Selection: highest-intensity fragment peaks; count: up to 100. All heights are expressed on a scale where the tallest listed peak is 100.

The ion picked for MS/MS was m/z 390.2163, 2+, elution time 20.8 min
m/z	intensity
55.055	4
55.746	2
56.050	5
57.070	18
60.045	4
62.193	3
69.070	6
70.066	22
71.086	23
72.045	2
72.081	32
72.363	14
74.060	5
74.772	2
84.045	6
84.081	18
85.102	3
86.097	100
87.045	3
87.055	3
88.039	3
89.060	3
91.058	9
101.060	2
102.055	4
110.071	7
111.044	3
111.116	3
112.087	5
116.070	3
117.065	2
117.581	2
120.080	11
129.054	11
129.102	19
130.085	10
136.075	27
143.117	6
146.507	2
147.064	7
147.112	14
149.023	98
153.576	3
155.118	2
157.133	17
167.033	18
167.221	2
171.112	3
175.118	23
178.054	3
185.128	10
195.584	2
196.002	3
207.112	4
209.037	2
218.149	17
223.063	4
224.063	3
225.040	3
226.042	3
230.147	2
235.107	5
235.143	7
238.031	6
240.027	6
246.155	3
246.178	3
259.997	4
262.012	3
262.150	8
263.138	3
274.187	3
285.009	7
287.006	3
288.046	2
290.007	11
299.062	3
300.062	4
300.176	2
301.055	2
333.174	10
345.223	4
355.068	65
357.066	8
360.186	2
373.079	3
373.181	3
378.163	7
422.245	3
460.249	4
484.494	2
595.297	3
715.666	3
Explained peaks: 147.112 = y1+ +K, 218.149 = y2+ +A, 333.174 = y3+ +D, 595.297 = y5+ +YV, 185.128 = b2+ +LA, 129.102 = y1-H2O+, 130.085 = y1-NH3+, 157.133 = a2+, 378.163 = int YVD, 72.081 = V immonium, 84.081 = K-NH3 immonium, 86.097 = L/I immonium, 88.039 = D immonium, 136.075 = Y immonium
Likeliest peptide: LAYVDAK (80%); or other (20%)

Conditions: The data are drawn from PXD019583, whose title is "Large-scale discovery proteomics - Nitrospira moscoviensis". Species: Nitrospira moscoviensis. Sample details: run type: fraction series; strain: M-1; genome: NZ_CP011801.1; material: cells; medium: NOB mineral salts medium with nitrite; setting: membrane bioreactor, steady state; extract: soluble protein fraction, high pH reversed-phase fractionated; fraction: high pH fraction 2. Digestion was done with trypsin. The peptides were measured on Q Exactive.